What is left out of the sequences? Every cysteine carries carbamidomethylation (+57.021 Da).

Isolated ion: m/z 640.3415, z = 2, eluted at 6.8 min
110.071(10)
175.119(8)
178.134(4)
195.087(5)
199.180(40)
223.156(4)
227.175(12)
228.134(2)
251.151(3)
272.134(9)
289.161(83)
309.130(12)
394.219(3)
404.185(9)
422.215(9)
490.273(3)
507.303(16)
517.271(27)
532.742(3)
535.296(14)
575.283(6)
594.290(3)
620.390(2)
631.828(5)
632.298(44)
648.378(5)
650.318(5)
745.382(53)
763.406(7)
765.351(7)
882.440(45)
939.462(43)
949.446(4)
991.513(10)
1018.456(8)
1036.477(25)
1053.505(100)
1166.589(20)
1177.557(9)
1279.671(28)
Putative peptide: IINGHIDLDNR [0.50]; else IINGHLDLDNR [0.50]
I/L variants: identical fragment masses.
Labelled peaks (top candidate): 110.071 [imm H], 175.119 [y1], 195.087 [internal GH], 199.180 [a2], 223.156 [internal HI-CO], 227.175 [b2], 228.134 [internal IN], 251.151 [internal HI], 272.134 [y2-NH3], 289.161 [y2], 309.130 [internal NGH], 404.185 [y3], 422.215 [internal INGH], 507.303 [a5], 517.271 [y4], 535.296 [b5], 575.283 [y10-NH3++], 620.390 [a6], 631.828 [precursor-NH3++], 632.298 [y5], 648.378 [b6], 745.382 [y6], 763.406 [b7], 882.440 [y7], 939.462 [y8], 991.513 [b9], 1036.477 [y9-NH3], 1053.505 [y9], 1166.589 [y10], 1279.671 [precursor]

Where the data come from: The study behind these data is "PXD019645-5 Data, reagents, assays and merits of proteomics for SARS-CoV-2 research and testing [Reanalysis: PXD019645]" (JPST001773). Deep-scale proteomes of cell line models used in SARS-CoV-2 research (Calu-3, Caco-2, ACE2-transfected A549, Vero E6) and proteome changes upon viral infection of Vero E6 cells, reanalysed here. Protease for the digest: trypsin. The mass spectrometer was Orbitrap Fusion Lumos.